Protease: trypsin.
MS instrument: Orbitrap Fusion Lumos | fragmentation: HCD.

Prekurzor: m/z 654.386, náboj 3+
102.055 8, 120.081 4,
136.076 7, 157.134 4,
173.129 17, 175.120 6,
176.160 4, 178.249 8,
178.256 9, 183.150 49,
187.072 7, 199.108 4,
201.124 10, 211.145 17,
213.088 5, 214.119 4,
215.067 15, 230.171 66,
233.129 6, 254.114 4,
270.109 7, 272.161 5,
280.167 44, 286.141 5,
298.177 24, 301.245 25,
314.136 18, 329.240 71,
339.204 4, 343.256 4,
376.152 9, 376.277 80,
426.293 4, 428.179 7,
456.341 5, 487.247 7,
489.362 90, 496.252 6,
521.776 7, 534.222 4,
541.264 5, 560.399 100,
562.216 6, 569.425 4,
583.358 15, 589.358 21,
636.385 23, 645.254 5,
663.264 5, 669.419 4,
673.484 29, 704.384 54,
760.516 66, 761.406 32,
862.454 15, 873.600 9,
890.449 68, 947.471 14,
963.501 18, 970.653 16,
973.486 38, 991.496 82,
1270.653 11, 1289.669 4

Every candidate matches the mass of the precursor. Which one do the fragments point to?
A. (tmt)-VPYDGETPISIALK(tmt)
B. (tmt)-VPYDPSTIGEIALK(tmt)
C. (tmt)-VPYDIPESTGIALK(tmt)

A, namely (tmt)-VPYDGETPISIALK(tmt). b and y ions with a match: 14 for A, 8 for B and 8 for C.

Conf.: 99%
Peak labels: y1 at 376.28, y2 at 489.36, y3 at 560.40, y4 at 673.48, y5 at 760.52, y6 at 873.60, y7 at 970.65, b1 at 329.24, b2 at 426.29, b3 at 589.36, b4 at 704.38, b5 at 761.41, b6 at 890.45, b7 at 991.50, b7-18 at 973.49, b10-18 at 1270.65, a1 at 301.25, a6 at 862.45, a7 at 963.50, int(IS-28) at 173.13, int(PI-28) at 183.15, int(GE) at 187.07, int(TP) at 199.11, int(IS) at 201.12, int(PI) at 211.15, int(SIA) at 272.16, int(PIS-18) at 280.17, int(PIS) at 298.18, int(PYD) at 376.15, int(PYDGE) at 562.22, int(PYDGET) at 663.26, immonium E at 102.06, immonium Y at 136.08, cleaved tag at 230.17